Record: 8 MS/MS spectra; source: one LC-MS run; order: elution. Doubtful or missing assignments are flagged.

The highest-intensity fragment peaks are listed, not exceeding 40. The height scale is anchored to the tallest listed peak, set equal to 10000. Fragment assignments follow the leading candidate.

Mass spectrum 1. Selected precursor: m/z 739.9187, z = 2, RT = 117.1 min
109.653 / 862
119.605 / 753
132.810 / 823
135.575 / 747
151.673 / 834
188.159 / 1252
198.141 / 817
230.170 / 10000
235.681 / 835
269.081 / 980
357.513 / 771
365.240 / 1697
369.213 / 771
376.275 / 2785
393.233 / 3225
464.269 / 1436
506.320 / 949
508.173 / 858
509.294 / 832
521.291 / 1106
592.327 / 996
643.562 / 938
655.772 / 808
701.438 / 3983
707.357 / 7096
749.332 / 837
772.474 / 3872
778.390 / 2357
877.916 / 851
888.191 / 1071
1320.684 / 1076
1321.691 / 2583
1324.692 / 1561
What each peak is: 376.28 y1, 701.44 y4, 772.47 y5, 393.23 b1, 464.27 b2, 521.29 b3, 592.33 b4, 707.36 b5, 778.39 b6, 365.24 a1, 230.17 cleaved tag
Proposed peptide: [+229.1629]-YAGADAPVEK[+229.1629]
Confidence: 99%
Mods: a TMT 6/10/11-plex tag on the N-terminus and a TMT 6/10/11-plex tag on K10
Backbone bonds with an ion: 7 of 9

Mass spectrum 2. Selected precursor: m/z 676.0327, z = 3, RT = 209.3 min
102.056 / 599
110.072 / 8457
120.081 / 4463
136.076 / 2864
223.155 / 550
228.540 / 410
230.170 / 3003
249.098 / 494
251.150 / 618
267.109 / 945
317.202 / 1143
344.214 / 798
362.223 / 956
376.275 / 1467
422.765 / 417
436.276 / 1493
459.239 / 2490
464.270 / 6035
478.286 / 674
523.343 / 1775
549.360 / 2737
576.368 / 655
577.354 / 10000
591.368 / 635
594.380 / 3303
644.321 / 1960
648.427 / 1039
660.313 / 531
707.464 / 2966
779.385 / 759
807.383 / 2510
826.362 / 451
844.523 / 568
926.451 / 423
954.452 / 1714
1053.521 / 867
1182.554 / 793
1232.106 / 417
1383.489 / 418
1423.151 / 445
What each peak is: 376.28 y1, 523.34 y2, 594.38 y3, 707.46 y4, 844.52 y5, 422.77 y5++, 344.21 b1, 459.24 b2, 644.32 b5, 807.38 b6, 954.45 b7, 1053.52 b8, 1182.55 b9, 660.31 b10++, 576.37 y3-H2O, 577.35 y3-NH3, 478.29 y6-H2O++, 779.39 a6, 926.45 a7, 223.16 internal HL-CO, 249.10 internal EH-H2O, 251.15 internal HL, 267.11 internal EH, 102.06 imm(E), 110.07 imm(H), 120.08 imm(F), 136.08 imm(Y), 230.17 cleaved tag
Proposed peptide: [+229.1629]-NN[+0.9840]GAGYFVEHLAFK[+229.1629]
Confidence: 98%
Mods: a TMT 6/10/11-plex tag on the N-terminus, deamidation on N2 and a TMT 6/10/11-plex tag on K14
Backbone bonds with an ion: 11 of 13
Protein: Cytochrome b-c1 complex subunit 1, mitochondrial (UQCRC1, A0A5F9DIE5)

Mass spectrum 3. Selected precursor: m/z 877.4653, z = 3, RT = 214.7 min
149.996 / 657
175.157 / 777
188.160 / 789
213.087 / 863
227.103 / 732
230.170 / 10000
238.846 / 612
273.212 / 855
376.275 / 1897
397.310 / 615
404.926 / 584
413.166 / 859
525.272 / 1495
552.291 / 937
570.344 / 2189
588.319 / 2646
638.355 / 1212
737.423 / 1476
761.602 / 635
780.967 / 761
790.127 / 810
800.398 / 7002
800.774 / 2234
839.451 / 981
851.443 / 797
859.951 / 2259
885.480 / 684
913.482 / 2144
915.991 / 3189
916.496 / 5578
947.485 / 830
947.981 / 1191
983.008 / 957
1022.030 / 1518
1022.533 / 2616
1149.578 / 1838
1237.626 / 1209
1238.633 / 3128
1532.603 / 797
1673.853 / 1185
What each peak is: 376.28 y1, 525.27 y2, 638.36 y3, 737.42 y4, 1149.58 y8, 915.99 y14++, 1022.03 y16++, 800.77 y17+++, 588.32 b3, 800.40 b5, 913.48 b6, 947.49 b15++, 1237.63 b9-NH3, 885.48 a6, 413.17 internal PEAD, 570.34 internal DK[+229.1629]P, 230.17 cleaved tag, 916.50 y14++ 13C, 947.98 b15++ 13C, 1022.53 y16++ 13C
Proposed peptide: DDK[+229.1629]PDLPPFARPEADVLC[+45.9877]K[+229.1629]
Confidence: 90%
Mods: a TMT 6/10/11-plex tag on K3, methylthio (MMTS) blocking on C18 and a TMT 6/10/11-plex tag on K19
Backbone bonds with an ion: 9 of 18
Protein: Albumin (ALB, P49065)

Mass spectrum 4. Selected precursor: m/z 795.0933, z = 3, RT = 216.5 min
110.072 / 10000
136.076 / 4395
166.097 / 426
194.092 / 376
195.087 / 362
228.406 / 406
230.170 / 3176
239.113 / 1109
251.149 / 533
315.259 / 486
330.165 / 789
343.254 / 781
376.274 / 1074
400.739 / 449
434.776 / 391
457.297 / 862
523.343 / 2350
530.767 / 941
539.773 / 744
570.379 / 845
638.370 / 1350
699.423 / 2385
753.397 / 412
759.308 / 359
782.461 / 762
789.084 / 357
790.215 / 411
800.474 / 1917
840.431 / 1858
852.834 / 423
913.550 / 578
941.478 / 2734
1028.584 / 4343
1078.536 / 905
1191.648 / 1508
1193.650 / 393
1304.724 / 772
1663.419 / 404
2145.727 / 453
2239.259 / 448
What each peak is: 376.27 y1, 523.34 y2, 638.37 y3, 753.40 y4, 840.43 y5, 941.48 y6, 1078.54 y7, 539.77 y7++, 343.25 b1, 457.30 b2, 570.38 b3, 699.42 b4, 800.47 b5, 913.55 b6, 1028.58 b7, 1191.65 b8, 1304.72 b9, 530.77 y7-H2O++, 782.46 b5-H2O, 315.26 a1, 789.08 prec-NH3+++, 239.11 internal HT, 251.15 internal LH, 330.17 internal TID, 110.07 imm(H), 136.08 imm(Y), 230.17 cleaved tag
Proposed peptide: [+229.1629]-LNLETIDYLHTSDDFK[+229.1629] via the M+1 peak
Confidence: 99%
Mods: a TMT 6/10/11-plex tag on the N-terminus and a TMT 6/10/11-plex tag on K16
Backbone bonds with an ion: 15 of 15
Protein: Galectin (LGALS1, G1TPZ1)

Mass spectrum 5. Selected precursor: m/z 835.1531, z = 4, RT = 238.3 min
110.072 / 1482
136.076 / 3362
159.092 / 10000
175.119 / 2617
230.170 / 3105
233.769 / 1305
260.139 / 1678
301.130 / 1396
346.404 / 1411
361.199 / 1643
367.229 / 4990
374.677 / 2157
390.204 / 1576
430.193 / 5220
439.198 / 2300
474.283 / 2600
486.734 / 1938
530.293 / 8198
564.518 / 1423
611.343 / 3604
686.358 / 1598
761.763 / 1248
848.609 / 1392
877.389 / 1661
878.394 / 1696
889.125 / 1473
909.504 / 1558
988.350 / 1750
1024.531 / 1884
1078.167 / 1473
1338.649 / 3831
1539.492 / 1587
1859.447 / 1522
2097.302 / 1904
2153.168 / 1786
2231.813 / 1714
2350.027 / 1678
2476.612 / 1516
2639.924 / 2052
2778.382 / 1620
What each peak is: 175.12 y1, 361.20 y2, 474.28 y3, 611.34 y4, 909.50 y7, 1024.53 y8, 1338.65 y11, 367.23 b1, 530.29 b2, 877.39 b5, 439.20 b5++, 430.19 b5-H2O++, 486.73 b6-H2O++, 301.13 internal WN, 110.07 imm(H), 136.08 imm(Y), 159.09 imm(W), 230.17 cleaved tag, 878.39 b5 13C
Proposed peptide: [+229.1629]-HYPC[+45.9877]TLVGTWNTWYGEQDQAVHLWR via the M+2 peak
Confidence: 90%
Mods: a TMT 6/10/11-plex tag on the N-terminus and methylthio (MMTS) blocking on C4
Backbone bonds with an ion: 10 of 24
Protein: Nipsnap homolog 2 (NIPSNAP2, G1SG31)

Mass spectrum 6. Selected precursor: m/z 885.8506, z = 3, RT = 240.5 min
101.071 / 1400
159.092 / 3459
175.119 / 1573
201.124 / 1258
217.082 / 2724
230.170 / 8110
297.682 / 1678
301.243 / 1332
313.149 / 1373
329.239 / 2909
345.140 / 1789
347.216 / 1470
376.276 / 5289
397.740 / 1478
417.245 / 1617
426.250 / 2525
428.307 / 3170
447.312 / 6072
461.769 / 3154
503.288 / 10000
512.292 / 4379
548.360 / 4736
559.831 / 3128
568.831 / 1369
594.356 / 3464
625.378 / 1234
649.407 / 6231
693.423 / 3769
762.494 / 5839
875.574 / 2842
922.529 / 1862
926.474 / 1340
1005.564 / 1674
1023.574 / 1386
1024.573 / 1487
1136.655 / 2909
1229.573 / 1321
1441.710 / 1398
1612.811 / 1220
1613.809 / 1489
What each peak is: 376.28 y1, 447.31 y2, 548.36 y3, 649.41 y4, 762.49 y5, 875.57 y6, 594.36 b3, 297.68 b3++, 693.42 b4, 347.22 b4++, 397.74 b5++, 426.25 b6++, 922.53 b7, 461.77 b7++, 1023.57 b8, 512.29 b8++, 1136.66 b9, 568.83 b9++, 625.38 b10++, 417.25 b6-H2O++, 1005.56 b8-H2O, 503.29 b8-H2O++, 559.83 b9-H2O++, 201.12 internal VT, 217.08 internal SE, 345.14 internal SEQ, 101.07 imm(Q), 159.09 imm(W), 230.17 cleaved tag, 1024.57 b8 13C
Proposed peptide: [+229.1629]-HNLVTGATLISEQWLLTTAK[+229.1629] via the M+1 peak
Confidence: 99%
Mods: a TMT 6/10/11-plex tag on the N-terminus and a TMT 6/10/11-plex tag on K20
Backbone bonds with an ion: 14 of 19
Protein: Haptoglobin (HP, P19007)

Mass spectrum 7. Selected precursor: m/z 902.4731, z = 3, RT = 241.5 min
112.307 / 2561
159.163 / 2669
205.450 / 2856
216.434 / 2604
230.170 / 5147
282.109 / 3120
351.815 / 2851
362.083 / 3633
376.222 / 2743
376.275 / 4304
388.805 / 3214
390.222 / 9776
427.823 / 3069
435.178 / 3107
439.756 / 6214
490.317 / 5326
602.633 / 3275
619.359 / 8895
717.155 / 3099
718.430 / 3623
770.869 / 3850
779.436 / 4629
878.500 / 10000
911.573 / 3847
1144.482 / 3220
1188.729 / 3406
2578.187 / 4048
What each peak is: 376.28 y1, 490.32 y3, 619.36 y4, 718.43 y5, 779.44 b5, 390.22 b5++, 878.50 b6, 439.76 b6++, 770.87 b12-H2O++, 362.08 internal PDC[+45.9877], 230.17 cleaved tag
Proposed peptide: [+229.1629]-ANHINVPDC[+45.9877]AFTVTDLVEGGK[+229.1629] via the M+1 peak
Confidence: 90%
Mods: a TMT 6/10/11-plex tag on the N-terminus, methylthio (MMTS) blocking on C9 and a TMT 6/10/11-plex tag on K21
Backbone bonds with an ion: 6 of 20

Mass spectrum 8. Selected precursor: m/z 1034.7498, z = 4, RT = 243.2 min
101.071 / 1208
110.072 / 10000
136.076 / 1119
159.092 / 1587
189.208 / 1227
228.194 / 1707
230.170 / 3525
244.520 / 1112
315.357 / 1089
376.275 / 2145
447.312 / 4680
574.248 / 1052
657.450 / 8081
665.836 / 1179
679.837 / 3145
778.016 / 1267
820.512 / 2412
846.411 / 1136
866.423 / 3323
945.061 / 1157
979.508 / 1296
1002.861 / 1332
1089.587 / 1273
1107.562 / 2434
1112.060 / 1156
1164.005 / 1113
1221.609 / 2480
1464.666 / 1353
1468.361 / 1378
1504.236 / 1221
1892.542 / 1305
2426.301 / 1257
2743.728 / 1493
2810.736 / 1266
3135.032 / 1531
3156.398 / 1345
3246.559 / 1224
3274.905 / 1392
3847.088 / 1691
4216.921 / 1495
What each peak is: 376.28 y1, 447.31 y2, 657.45 y4, 820.51 y5, 866.42 b5, 979.51 b6, 1107.56 b7, 1221.61 b8, 679.84 b9++, 101.07 imm(Q), 110.07 imm(H), 136.08 imm(Y), 159.09 imm(W), 230.17 cleaved tag
Proposed peptide: [+229.1629]-YWASELQNHVAYEC[+45.9877]VQLHGGSGYMWEYPIAK[+229.1629] via the M+2 peak
Confidence: 50%
Other candidates: [+229.1629]-YWASELQNHVAYEC[+45.9877]VQ[+0.9840]LHGGSGYMWEYPIAK[+229.1629] via the M+1 peak, 40%
The 1 Da shift has two readings: isotope or deamidation.
Protein: KAT8 regulatory NSL complex subunit 1 like (KANSL1L, G1SRD2)

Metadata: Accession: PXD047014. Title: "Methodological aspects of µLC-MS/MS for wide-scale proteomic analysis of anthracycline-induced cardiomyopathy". Sample source (organism): Oryctolagus cuniculus. The sample: strain: New Zealand White; material: left ventricular myocardium; tmt channels: daunorubicin-treated and saline control, 3 animals each. Protein digestion was performed with trypsin. Fragmentation: HCD; instrument: Q Exactive.